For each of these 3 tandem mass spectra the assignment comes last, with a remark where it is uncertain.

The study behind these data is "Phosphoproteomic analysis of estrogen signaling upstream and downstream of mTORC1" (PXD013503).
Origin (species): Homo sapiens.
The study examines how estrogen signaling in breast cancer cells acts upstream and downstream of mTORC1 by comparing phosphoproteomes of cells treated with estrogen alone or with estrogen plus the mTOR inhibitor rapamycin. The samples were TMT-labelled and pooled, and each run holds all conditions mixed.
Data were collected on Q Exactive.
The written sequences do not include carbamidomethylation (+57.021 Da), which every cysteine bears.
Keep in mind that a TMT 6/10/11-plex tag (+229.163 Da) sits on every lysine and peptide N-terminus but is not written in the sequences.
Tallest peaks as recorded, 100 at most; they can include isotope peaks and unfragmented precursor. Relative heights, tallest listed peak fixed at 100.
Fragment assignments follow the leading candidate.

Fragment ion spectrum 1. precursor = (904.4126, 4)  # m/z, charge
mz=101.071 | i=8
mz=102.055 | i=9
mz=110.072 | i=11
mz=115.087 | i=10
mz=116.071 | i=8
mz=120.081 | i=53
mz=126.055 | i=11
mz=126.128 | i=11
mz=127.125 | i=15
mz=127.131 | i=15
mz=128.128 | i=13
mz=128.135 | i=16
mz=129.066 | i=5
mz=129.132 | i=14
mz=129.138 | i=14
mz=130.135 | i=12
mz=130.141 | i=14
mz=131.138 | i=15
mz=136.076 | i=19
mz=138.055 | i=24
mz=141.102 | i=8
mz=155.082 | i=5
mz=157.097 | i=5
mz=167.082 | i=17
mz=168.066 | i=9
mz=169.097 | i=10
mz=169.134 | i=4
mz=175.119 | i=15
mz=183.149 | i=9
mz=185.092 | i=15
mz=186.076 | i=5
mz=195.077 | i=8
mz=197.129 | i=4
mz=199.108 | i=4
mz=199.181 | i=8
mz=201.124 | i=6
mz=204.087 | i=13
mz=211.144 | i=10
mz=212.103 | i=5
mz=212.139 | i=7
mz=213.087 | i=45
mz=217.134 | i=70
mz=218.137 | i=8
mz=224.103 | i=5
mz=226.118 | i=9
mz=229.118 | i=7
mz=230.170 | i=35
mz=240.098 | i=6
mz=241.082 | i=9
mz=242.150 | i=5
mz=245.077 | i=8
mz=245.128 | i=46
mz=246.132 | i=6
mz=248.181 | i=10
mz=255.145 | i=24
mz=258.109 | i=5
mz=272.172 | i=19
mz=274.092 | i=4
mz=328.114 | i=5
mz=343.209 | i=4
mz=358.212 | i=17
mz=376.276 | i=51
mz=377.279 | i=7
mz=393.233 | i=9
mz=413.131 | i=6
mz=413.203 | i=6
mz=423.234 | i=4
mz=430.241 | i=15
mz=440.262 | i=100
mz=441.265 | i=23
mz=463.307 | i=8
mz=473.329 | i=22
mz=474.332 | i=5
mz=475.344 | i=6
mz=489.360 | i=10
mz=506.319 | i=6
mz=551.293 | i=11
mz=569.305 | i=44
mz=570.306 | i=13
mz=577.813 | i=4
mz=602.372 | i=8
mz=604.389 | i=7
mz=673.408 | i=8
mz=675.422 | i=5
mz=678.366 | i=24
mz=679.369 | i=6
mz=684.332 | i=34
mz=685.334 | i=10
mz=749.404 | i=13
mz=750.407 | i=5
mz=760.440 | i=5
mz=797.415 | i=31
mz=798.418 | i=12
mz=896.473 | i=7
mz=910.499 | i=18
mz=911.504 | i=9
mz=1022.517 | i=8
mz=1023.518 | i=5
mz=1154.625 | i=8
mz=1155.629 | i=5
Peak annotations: -
Putative IDs: not identified

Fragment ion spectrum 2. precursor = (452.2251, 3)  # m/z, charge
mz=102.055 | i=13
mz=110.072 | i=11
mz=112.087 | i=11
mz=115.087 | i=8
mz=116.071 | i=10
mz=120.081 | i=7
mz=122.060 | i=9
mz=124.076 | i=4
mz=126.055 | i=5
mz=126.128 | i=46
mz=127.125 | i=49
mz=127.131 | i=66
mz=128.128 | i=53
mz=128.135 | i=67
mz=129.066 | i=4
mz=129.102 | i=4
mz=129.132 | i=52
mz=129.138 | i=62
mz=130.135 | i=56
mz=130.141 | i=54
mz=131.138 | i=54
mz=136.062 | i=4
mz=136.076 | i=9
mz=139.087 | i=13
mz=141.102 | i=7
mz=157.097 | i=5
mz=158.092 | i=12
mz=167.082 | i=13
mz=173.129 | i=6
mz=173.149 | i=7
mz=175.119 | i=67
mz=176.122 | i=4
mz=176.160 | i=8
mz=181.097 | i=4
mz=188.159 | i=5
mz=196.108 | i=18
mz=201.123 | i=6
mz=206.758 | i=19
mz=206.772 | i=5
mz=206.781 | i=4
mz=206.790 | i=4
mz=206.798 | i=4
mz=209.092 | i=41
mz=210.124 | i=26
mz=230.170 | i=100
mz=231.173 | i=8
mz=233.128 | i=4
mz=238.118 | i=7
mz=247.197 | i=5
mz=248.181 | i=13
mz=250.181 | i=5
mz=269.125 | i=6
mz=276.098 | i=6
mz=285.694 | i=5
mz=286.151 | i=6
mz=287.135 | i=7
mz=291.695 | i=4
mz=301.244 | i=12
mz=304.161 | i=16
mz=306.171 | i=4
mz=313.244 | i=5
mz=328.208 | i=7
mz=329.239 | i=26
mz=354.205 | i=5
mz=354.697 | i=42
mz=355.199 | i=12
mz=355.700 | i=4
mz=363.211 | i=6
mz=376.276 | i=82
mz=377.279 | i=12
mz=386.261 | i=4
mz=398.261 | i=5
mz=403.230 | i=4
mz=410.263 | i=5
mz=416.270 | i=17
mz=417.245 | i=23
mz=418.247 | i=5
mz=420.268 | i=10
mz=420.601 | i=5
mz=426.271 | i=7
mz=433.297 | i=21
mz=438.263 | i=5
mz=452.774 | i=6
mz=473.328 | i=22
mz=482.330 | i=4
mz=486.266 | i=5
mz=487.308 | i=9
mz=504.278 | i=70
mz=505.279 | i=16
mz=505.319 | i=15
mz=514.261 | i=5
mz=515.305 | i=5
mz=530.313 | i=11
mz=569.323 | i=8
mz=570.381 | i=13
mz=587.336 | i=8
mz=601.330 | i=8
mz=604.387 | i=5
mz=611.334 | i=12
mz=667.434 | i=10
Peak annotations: 175.12 is y_1 +R | 304.16 is y_2 +E | 417.25 is y_3 +L | 504.28 is y_4 +S | 601.33 is y_5 +P | 329.24 is b_1 +V | 416.27 is b_2 +S | 530.31 is b_3 +N | 587.34 is b_4 +G | 158.09 is y_1-NH3 | 286.15 is y_2-H2O | 287.14 is y_2-NH3 | 486.27 is y_4-H2O | 398.26 is b_2-H2O | 569.32 is b_4-H2O | 301.24 is a_1 | 102.06 is imm. E | 112.09 is imm. R-NH3 | 230.17 is whole tag | 126.13 is reporter | 127.13 is reporter | 127.13 is reporter | 128.13 is reporter | 128.14 is reporter | 129.13 is reporter | 129.14 is reporter | 130.14 is reporter | 130.14 is reporter | 131.14 is reporter | 176.12 is y_1 iso1 | 231.17 is whole tag iso1 | 418.25 is y_3 iso1 | 505.28 is y_4 iso1
Putative IDs:
* VSNGS[Phospho]PSLER (confidence 0.98)

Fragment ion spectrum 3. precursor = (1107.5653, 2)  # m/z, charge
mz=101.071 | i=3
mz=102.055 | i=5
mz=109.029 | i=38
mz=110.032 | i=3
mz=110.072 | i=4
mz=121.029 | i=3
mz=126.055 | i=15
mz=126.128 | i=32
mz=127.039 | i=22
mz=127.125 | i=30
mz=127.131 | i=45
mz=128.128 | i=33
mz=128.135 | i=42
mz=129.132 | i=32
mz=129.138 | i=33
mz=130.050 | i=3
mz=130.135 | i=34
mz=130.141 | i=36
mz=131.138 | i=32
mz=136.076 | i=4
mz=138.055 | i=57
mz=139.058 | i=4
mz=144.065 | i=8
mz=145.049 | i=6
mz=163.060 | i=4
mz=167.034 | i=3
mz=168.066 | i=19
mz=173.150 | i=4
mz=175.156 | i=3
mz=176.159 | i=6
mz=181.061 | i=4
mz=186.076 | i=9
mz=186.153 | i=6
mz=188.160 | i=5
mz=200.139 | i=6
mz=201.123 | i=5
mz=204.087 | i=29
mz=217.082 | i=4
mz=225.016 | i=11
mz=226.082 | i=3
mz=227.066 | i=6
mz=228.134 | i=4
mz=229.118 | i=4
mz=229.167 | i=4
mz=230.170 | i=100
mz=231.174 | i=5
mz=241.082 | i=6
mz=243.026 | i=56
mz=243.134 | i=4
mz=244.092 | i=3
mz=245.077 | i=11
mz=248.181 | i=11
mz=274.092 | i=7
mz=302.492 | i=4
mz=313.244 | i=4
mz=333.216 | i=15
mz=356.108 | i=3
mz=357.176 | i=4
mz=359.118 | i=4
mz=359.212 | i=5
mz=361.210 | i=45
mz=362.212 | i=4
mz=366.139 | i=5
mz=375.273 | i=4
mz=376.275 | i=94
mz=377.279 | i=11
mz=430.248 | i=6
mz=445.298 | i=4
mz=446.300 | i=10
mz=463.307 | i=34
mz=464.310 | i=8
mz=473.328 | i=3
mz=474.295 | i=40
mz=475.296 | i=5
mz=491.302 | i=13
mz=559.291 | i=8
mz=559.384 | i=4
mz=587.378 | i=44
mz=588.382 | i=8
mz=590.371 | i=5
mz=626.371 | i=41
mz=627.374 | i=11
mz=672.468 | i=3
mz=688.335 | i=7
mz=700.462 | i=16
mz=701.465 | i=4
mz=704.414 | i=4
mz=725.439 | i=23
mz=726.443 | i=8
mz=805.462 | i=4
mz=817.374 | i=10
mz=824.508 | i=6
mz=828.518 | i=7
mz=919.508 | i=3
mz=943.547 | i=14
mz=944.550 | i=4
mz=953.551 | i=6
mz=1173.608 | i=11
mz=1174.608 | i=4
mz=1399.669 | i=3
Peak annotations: 376.28 is y_1 +K | 491.30 is y_2 +D | 590.37 is y_3 +V | 704.41 is y_4 +N | 805.46 is y_5 +T | 919.51 is y_6 +N | 361.21 is b_1 +M | 474.30 is b_2 +I | 587.38 is b_3 +L | 700.46 is b_4 +I | 828.52 is b_5 +Q | 943.55 is b_6 +D | 1173.61 is y_9-H3PO4 | 333.22 is a_1 | 446.30 is a_2 | 559.38 is a_3 | 672.47 is a_4 | 357.18 is internal IQD | 101.07 is imm. Q | 230.17 is whole tag | 126.13 is reporter | 127.13 is reporter | 127.13 is reporter | 128.13 is reporter | 128.14 is reporter | 129.13 is reporter | 129.14 is reporter | 130.14 is reporter | 130.14 is reporter | 131.14 is reporter | 231.17 is whole tag iso1 | 362.21 is b_1 iso1 | 377.28 is y_1 iso1 | 475.30 is b_2 iso1 | 588.38 is b_3 iso1 | 701.47 is b_4 iso1 | 944.55 is b_6 iso1 | 1174.61 is y_9-H3PO4 iso1
Putative IDs:
* MILIQDGS[Phospho]QNTNVDK (confidence 0.99)